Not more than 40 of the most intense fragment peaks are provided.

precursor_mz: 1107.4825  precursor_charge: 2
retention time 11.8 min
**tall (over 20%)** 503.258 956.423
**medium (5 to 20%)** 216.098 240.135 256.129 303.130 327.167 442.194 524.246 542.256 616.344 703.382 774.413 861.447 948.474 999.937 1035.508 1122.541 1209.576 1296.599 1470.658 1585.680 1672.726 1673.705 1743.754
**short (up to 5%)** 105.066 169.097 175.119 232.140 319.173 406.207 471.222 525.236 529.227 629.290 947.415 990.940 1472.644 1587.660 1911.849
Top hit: SQSPAASDC[+71.0371]SSSSSSASLPSSGR, 0.90
Modified residues: propionamide on C9 | Molecular formula: C84H140N28O40S | Theoretical neutral mass: 2212.9502 Da | Matched intensity: 94% | Backbone bonds with an ion: 20 of 22 | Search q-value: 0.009 | Neutral mass: 2212.950 Da | Order taken from the database: S1-Q2, P4-A5
Ions assigned: {"y5": 503.258, "y20^2+": 956.423, "y17": 1672.726, "y7": 703.382, "b2": 216.098, "y6": 616.344, "y14": 1296.599, "y15": 1470.658, "y21^2+": 999.937, "b3": 303.130, "y11": 1035.508, "y13": 1209.576, "y10": 948.474, "y12": 1122.541, "y8": 774.413, "y16": 1585.680, "PAASD internal": 442.194, "y18": 1743.754, "SPAA internal": 327.167, "y9": 861.447, "b6": 542.256, "b6-H2O": 524.246, "SPA internal": 256.129, "PAA internal": 240.135, "y2": 232.140, "y3": 319.173, "y4": 406.207, "b5": 471.222, "y20-H2O^2+": 947.415, "PA internal": 169.097, "b6-NH3": 525.236, "y21-H2O^2+": 990.940, "y20": 1911.849, "y1": 175.119, "b7": 629.290}

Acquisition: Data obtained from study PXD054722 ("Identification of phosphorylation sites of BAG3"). The sample is from Homo sapiens. Conditions of this sample: strain: HEK293; material: cells; genotype: BAG3-FLAG + CaMKIIβ(D-S)-Myc overexpression; extract: anti-FLAG immunoprecipitate, BAG3 gel band, trypsin digest. Enzyme used for proteolysis: trypsin. Run on Q Exactive, fragmented with HCD.